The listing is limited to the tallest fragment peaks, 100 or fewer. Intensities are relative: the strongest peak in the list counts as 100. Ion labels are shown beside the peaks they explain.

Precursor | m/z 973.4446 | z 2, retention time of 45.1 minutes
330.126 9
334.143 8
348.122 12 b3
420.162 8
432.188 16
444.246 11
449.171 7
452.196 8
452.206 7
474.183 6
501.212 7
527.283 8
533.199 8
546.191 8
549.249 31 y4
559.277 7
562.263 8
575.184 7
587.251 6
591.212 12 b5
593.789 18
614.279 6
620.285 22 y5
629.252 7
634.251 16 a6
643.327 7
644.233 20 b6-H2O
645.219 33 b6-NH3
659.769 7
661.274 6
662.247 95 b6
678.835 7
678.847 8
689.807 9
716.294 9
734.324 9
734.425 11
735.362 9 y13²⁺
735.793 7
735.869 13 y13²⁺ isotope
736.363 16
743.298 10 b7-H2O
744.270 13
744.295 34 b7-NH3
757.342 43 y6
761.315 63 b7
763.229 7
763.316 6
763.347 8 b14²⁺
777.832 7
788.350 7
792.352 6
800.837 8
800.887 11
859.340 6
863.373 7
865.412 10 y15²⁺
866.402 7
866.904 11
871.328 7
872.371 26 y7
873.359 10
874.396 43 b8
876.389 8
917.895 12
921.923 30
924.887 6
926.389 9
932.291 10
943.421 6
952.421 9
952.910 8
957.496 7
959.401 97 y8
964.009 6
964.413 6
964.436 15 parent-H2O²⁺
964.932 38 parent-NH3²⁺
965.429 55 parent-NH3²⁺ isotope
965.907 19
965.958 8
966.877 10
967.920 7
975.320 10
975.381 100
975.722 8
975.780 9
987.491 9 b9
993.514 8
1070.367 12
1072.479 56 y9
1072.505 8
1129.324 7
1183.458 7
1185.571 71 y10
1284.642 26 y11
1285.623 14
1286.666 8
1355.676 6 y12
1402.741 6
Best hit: TDMENAVIISDHAQMDR [almost certain, 99%]
Monoisotopic mass: 1944.8670 Da | Mass error: +3.9 ppm | Cleavages seen: 13 of 16 | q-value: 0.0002 | Order taken from the database: T1-D2, M15-R17

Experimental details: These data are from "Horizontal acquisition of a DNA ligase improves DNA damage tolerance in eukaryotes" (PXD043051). The specimen is from Adineta vaga. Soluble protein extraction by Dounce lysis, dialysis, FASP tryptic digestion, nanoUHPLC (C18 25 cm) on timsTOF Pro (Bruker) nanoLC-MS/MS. The protease used was trypsin. The measurements were made on timsTOF Pro.